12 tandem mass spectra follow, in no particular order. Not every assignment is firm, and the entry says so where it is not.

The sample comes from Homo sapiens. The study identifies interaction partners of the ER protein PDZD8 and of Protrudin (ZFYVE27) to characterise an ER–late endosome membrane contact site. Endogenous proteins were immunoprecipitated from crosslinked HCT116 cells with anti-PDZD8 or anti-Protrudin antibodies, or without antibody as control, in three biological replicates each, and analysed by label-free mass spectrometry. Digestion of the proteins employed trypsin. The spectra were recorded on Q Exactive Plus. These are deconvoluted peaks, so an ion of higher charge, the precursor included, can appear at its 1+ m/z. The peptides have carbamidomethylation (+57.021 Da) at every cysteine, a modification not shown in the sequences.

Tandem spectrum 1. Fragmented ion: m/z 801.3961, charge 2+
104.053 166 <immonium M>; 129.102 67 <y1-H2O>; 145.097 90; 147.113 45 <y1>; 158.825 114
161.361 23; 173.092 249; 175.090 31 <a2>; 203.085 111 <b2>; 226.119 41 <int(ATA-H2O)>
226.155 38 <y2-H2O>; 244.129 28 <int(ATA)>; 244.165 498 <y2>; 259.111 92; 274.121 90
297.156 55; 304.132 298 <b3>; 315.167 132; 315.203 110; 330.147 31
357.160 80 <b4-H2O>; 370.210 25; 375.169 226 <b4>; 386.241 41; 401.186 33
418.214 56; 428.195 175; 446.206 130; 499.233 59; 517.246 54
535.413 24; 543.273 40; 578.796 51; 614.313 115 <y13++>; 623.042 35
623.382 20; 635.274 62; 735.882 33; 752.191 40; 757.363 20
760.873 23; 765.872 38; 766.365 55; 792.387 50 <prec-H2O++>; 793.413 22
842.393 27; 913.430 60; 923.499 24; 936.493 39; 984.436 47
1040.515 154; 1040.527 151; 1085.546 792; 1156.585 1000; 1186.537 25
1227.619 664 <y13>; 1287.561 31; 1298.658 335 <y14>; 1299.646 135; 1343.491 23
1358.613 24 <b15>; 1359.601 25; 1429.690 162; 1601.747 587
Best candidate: MATADTPAPASSGLSPK
Probability: 90%

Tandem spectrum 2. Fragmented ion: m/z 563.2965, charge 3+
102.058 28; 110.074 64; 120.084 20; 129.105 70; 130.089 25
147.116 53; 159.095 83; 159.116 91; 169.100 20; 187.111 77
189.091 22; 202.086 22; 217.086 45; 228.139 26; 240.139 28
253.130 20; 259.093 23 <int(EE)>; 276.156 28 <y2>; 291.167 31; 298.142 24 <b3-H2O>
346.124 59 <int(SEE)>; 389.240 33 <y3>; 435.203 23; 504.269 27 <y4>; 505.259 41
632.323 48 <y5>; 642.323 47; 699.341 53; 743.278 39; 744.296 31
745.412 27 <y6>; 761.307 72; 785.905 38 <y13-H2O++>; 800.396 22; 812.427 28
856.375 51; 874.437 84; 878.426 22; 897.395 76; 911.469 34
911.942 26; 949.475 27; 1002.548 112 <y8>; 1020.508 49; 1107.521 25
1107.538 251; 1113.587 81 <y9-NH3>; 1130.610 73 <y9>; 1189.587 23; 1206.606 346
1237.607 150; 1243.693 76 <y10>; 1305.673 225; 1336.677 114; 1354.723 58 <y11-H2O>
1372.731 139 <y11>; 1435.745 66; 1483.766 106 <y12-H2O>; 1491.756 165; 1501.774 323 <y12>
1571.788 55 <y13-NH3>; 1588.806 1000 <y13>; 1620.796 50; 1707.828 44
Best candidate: VSEEIQKEIQDLEK
Probability: 99%

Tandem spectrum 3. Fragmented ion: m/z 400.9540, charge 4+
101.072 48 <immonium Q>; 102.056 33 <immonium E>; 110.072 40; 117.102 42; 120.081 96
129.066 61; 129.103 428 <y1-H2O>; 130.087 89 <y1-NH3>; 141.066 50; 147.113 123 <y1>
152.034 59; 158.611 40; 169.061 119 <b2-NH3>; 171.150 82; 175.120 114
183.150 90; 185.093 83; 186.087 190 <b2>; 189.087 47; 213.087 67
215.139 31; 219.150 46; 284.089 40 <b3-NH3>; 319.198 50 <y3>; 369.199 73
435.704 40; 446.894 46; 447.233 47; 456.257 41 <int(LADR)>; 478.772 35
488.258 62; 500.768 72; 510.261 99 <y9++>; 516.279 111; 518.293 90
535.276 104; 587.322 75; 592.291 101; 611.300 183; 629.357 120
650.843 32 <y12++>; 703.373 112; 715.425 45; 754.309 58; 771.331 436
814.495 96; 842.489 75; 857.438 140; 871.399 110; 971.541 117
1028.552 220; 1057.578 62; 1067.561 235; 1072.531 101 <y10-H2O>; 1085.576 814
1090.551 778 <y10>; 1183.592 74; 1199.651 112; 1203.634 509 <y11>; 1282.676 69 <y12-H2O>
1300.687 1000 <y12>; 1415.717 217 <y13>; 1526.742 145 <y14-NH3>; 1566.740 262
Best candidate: GQDPLADRGEKDTAK
Probability: 99%

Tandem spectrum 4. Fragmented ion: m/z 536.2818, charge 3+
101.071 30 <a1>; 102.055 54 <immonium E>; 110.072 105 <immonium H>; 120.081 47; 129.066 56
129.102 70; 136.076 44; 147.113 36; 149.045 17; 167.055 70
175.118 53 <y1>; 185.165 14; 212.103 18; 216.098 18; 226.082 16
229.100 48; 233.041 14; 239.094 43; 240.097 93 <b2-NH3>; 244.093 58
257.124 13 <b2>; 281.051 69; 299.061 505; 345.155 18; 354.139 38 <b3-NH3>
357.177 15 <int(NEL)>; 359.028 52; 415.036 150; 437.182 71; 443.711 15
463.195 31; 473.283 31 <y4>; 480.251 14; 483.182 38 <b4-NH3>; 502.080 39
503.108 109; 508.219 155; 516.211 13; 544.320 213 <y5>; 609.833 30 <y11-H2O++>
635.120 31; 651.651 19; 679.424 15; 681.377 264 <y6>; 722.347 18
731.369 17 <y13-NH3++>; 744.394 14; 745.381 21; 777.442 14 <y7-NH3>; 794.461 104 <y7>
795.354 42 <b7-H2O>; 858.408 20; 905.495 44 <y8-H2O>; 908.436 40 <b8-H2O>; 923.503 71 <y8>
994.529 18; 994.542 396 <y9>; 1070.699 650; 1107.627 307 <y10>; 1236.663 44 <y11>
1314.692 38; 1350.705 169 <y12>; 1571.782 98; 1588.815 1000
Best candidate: QQNELAELHANLAR
Probability: 99%

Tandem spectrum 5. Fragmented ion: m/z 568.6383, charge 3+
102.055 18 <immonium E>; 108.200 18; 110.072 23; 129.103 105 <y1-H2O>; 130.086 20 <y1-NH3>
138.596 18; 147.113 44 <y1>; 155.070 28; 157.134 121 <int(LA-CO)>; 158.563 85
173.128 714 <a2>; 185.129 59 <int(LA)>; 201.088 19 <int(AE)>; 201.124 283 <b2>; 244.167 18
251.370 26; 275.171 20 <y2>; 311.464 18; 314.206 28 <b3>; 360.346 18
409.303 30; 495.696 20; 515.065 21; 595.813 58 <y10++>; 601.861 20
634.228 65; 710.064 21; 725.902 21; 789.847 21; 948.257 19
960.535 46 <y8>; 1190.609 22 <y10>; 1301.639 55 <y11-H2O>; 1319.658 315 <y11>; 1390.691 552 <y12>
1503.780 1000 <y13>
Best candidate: SILAETEGMLRDLQK
Probability: 99%

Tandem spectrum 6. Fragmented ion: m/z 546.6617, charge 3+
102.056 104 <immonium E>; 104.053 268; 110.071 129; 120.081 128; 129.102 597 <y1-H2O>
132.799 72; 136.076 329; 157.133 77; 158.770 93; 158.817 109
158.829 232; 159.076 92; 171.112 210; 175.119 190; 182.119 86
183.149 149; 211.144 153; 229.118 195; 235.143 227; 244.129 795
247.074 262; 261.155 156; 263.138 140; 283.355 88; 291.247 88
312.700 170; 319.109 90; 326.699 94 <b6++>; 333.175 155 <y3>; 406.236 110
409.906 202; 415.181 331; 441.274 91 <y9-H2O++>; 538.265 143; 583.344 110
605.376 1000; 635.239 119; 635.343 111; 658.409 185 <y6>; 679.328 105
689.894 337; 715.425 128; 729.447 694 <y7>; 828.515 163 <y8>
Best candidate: KRPNGVSAVALLVGEK
Probability: 90%

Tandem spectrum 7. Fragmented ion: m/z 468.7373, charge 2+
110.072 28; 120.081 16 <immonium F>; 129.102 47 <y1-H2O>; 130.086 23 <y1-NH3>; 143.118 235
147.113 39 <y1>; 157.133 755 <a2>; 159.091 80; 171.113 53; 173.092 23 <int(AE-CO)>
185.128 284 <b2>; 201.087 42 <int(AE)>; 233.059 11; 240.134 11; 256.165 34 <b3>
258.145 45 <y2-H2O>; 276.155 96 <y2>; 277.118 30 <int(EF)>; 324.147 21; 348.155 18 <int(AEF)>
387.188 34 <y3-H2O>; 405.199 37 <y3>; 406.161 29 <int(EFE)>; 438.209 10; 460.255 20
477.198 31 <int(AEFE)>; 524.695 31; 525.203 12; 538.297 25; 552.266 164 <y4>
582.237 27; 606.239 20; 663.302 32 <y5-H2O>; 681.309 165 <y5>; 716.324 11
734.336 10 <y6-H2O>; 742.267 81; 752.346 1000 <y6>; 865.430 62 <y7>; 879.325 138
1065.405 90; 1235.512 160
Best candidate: ALAEFEEK
Probability: 99%

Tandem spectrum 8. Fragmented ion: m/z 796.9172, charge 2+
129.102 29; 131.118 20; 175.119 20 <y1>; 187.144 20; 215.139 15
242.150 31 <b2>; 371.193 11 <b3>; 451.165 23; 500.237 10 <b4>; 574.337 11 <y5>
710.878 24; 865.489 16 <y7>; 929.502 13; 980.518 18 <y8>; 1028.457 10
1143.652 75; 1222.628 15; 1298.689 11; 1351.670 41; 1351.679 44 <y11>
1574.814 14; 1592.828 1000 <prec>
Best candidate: LQEELDKYSQALR
Probability: 90%

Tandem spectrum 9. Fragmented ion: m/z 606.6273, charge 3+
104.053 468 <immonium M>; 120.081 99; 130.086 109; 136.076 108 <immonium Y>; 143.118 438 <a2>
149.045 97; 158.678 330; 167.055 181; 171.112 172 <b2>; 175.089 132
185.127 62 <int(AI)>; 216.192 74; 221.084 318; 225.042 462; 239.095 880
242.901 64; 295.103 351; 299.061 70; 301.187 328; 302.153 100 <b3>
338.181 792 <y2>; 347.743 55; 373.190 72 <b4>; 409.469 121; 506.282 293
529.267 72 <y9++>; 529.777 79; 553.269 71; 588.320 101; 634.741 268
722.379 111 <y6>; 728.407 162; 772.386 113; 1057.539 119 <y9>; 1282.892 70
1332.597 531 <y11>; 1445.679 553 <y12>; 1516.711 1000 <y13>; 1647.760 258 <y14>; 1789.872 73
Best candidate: GLMAIDCPHTGIVDYR
Probability: 90%

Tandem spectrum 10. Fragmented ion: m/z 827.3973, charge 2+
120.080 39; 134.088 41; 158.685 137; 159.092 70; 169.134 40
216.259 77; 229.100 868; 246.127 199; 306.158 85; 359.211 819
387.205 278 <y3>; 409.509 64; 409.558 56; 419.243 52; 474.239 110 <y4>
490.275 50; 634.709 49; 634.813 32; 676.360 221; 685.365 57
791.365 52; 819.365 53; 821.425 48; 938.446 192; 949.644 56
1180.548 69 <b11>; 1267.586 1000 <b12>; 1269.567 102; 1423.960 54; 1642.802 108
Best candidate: LEAPSPCSLPQSDPR
Probability: 60%

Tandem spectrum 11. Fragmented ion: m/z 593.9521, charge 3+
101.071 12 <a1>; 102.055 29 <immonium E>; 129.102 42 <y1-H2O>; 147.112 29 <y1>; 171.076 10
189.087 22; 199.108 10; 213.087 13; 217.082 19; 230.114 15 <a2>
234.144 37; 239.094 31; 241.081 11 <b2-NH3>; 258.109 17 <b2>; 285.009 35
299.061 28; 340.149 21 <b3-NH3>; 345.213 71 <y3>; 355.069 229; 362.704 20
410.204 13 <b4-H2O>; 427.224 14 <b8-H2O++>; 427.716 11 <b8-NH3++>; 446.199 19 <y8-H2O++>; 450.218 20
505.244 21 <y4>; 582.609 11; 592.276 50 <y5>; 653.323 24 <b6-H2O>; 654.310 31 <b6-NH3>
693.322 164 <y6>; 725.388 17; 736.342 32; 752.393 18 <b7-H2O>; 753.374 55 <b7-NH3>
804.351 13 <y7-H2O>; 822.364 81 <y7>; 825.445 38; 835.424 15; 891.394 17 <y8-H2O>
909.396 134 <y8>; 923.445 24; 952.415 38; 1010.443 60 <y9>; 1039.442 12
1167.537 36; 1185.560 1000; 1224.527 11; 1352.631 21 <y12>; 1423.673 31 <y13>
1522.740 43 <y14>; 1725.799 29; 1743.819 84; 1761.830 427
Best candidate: QEVAKDVTSETSCPTK
Probability: 99%

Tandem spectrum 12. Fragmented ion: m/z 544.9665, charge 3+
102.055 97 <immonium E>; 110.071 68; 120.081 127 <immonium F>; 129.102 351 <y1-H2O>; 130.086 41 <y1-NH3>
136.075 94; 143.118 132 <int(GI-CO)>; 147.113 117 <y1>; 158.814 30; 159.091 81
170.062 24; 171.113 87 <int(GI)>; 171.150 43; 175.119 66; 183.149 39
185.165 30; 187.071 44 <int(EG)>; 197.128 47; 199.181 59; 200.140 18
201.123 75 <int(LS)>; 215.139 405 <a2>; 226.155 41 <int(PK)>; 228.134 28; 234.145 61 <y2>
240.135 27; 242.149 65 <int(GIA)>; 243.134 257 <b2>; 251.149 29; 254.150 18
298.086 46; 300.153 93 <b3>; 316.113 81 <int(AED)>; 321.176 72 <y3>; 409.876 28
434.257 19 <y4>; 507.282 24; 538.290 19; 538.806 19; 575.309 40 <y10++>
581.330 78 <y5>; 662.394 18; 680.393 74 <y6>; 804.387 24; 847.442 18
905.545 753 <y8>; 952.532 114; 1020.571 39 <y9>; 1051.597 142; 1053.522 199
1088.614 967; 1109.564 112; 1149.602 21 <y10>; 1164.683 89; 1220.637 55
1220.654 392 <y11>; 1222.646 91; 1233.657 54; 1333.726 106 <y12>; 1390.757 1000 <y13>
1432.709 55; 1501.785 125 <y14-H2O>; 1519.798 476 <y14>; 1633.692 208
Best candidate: IEGIAEDPKVFLSSK
Probability: 99%